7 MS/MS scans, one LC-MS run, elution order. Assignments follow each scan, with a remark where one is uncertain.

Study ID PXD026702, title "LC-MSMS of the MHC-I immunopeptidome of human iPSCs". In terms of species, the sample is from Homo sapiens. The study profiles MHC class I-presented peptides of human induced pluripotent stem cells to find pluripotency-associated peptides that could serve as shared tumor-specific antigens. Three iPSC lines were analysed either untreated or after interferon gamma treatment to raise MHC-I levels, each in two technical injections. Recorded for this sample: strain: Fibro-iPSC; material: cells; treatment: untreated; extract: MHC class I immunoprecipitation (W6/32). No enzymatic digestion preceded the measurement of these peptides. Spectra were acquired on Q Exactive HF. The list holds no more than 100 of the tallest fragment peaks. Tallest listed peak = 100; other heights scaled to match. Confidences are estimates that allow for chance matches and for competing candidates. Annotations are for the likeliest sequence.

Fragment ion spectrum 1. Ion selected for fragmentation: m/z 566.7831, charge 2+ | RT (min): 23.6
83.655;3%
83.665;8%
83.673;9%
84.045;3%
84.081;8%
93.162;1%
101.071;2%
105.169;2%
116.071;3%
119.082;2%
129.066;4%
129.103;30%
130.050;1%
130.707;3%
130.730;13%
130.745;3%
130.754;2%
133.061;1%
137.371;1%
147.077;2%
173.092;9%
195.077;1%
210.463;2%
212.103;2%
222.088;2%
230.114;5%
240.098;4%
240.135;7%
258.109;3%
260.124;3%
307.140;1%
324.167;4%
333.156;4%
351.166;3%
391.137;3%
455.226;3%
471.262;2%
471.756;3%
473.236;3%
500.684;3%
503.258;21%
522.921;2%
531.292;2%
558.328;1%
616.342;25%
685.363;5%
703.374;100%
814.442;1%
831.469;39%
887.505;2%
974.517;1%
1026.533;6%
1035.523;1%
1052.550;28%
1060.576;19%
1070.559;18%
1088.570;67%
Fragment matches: none
Assignment: no confident match

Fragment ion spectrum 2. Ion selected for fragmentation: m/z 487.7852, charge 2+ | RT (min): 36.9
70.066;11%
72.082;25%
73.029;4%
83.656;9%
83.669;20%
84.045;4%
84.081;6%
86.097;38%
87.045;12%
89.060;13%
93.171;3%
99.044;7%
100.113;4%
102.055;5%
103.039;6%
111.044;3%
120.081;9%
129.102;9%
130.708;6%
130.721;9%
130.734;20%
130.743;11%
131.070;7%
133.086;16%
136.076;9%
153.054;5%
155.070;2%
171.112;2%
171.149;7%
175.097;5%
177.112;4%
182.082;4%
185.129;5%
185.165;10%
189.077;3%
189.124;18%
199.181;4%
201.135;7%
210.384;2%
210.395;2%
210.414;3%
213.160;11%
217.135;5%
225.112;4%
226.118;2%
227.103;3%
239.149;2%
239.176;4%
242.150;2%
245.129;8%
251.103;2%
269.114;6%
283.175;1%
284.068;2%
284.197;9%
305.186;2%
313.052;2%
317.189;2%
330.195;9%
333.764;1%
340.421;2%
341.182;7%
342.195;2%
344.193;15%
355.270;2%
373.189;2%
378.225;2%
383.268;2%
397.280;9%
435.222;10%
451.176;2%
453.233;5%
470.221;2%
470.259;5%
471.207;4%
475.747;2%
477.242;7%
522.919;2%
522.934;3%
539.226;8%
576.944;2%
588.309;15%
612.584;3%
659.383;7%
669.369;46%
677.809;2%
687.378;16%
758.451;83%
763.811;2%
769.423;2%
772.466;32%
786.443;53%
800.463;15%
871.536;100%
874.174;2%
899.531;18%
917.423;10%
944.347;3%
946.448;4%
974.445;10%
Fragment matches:
871.536 → a8
758.451 → a7
786.443 → b7
669.369 → b6-18
86.097 → immonium L/I
72.082 → immonium V
899.531 → b8
189.124 → y2
687.378 → b6
588.309 → b5
344.193 → b6^2
659.383 → a6
84.081 → immonium K-17
102.055 → a1
171.112 → y2-18
769.423 → b7-17
Assignment: (+42.01)-SRSSKVVLG
Match confidence: 80%
Runners-up: -

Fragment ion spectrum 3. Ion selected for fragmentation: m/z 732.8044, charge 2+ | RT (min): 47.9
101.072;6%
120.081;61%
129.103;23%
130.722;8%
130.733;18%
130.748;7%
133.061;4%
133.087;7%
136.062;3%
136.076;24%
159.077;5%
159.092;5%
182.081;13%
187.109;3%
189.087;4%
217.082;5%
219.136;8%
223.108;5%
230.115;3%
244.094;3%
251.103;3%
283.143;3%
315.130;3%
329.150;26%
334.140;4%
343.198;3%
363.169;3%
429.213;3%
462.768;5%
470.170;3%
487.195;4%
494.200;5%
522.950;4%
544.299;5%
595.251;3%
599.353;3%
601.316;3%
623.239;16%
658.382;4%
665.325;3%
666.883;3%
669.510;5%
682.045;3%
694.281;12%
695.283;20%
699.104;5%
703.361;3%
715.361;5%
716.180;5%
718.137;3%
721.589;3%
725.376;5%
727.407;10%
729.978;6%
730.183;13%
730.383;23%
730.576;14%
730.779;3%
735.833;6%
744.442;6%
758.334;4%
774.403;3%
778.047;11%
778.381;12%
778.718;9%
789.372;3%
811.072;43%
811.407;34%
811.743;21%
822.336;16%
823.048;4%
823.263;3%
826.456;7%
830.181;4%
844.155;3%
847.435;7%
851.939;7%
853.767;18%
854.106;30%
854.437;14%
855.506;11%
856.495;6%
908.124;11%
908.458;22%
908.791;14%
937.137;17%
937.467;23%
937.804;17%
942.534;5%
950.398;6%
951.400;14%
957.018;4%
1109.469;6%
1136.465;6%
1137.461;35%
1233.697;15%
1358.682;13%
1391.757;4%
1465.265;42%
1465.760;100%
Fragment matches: none
Assignment: unassigned

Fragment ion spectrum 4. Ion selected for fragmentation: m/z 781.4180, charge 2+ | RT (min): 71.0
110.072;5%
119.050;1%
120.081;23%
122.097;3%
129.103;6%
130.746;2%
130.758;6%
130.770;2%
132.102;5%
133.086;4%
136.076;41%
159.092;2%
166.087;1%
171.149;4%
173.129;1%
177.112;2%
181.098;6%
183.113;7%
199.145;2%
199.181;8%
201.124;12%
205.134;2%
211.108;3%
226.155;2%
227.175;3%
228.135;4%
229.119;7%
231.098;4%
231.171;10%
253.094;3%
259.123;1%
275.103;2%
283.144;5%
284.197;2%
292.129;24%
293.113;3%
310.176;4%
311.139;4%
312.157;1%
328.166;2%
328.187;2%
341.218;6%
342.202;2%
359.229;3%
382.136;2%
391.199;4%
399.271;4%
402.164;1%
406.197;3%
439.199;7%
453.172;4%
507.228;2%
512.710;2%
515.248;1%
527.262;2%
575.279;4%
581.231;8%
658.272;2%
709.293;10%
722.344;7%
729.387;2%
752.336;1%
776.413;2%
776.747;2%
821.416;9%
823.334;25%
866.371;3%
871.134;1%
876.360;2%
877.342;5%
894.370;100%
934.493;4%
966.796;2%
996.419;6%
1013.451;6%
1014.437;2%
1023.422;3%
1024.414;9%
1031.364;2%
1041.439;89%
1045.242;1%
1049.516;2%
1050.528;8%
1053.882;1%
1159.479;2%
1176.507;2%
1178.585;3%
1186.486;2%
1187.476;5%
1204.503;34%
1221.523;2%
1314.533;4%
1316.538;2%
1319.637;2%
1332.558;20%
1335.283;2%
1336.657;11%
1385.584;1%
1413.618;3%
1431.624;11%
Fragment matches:
120.081 → immonium F
821.416 → y7
199.181 → a2
722.344 → y6
934.493 → y8
575.279 → y5
227.175 → b2
284.197 → b3
Assignment: IIGTQDIVFGEVDR
Match confidence: 55%
Runners-up: -
Probably co-isolated: HDEAQQNAFYQVL [z=2] - y1 132.102, y2 231.171, b2 253.094, y3 359.229, b3 382.136, b4 453.172, b5 581.231, b6 709.293, b7 823.334, b8 894.370, b9 1041.439, b10 1204.503, b11 1332.558, b12 1431.624

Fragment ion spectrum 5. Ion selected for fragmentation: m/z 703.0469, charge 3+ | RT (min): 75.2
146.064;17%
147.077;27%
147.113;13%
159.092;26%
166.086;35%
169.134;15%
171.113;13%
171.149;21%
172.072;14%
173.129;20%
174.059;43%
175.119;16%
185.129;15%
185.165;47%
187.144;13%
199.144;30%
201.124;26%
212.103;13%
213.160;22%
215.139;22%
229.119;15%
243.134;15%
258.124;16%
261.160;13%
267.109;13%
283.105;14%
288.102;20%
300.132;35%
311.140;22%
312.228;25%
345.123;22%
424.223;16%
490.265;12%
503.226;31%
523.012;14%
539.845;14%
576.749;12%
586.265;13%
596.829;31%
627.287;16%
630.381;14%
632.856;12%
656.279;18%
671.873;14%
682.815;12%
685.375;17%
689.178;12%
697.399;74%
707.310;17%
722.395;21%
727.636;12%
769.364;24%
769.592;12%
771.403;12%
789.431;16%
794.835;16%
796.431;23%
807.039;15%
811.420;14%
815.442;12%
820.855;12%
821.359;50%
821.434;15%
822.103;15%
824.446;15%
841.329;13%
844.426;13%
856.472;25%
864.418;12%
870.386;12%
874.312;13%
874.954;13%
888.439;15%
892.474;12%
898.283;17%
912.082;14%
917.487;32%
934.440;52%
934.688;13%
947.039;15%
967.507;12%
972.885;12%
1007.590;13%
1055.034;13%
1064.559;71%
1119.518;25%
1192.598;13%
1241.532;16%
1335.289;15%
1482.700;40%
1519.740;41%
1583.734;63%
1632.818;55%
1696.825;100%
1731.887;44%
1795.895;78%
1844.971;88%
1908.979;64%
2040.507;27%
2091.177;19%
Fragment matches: none
Assignment: no reliable match

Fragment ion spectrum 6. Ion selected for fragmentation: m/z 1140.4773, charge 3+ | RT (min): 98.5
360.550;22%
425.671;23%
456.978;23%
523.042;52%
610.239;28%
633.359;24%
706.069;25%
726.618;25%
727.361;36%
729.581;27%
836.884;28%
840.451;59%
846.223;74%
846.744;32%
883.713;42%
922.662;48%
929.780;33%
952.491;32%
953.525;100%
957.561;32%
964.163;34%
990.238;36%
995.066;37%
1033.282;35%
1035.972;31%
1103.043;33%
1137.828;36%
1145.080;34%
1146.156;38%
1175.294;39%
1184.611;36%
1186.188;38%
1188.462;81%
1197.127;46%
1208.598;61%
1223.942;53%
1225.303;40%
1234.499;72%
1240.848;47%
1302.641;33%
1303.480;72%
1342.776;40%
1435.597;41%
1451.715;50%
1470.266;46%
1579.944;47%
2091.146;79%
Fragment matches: none
Assignment: no peptide assigned

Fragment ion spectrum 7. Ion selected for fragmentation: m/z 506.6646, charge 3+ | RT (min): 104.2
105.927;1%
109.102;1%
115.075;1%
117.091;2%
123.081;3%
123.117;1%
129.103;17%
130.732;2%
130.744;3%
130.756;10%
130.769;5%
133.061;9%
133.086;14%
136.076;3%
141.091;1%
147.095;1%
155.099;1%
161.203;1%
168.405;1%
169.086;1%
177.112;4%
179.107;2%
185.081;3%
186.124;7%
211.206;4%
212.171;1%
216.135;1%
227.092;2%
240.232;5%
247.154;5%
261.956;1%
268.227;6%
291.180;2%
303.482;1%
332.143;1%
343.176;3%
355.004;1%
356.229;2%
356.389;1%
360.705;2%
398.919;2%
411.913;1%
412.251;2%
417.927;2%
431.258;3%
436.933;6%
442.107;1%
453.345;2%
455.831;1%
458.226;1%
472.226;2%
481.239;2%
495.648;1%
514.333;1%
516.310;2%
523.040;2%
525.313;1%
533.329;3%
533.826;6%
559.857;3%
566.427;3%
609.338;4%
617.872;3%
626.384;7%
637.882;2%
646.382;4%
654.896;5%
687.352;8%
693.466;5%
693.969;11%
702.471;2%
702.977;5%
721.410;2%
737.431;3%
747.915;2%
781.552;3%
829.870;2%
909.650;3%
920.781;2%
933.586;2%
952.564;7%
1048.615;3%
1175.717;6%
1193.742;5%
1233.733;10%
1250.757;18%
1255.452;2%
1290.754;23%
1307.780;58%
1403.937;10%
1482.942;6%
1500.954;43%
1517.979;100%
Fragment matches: none
Assignment: no confident match